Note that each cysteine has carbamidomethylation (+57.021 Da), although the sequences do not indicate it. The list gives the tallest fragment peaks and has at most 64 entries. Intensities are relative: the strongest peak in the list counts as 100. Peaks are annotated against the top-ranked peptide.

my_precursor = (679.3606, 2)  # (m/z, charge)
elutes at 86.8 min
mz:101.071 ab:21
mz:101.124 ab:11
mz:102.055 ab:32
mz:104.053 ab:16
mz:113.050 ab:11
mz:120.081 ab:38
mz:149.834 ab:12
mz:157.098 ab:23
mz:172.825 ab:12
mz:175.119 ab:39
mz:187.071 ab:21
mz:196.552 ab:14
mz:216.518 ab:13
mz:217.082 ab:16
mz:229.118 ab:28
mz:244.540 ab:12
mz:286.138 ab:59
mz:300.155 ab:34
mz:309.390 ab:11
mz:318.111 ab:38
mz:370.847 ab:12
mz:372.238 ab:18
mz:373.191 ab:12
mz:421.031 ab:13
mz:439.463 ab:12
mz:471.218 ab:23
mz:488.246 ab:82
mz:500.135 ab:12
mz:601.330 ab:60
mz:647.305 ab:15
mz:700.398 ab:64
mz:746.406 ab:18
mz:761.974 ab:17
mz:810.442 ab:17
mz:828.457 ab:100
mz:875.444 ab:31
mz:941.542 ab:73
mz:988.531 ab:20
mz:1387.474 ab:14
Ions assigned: 175.119 -> y1 +R, 488.246 -> y4 +PSE, 601.330 -> y5 +L, 700.398 -> y6 +V, 828.457 -> y7 +Q, 941.542 -> y8 +L, 157.098 -> b2 +VG, 286.138 -> b3 +E, 471.218 -> y4-17, 810.442 -> y7-18, 187.071 -> int GE, 217.082 -> int SE, 318.111 -> int GEM, 373.191 -> int MLQ, 101.071 -> imm(Q), 102.055 -> imm(E), 104.053 -> imm(M)
Peptide candidates: {"VGEMLQVLPSER": "very strong, 99%"}
Modified residues: none; Calculated monoisotopic mass: 1356.7071 Da; Mass error: -0.4 ppm; Intensity explained: 65%; Bond coverage: 8 of 11; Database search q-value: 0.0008; Protein: GOLD domain-containing protein (A0A671TRA8); Species: Sparus aurata; Cleavage: one end was not made by the enzyme

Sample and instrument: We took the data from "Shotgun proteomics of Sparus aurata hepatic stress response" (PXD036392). Species sampled: Sparus aurata. Recorded for this sample: material: liver; trial: net handling; time: 45 days. Proteins were digested with trypsin. Spectra from Q Exactive.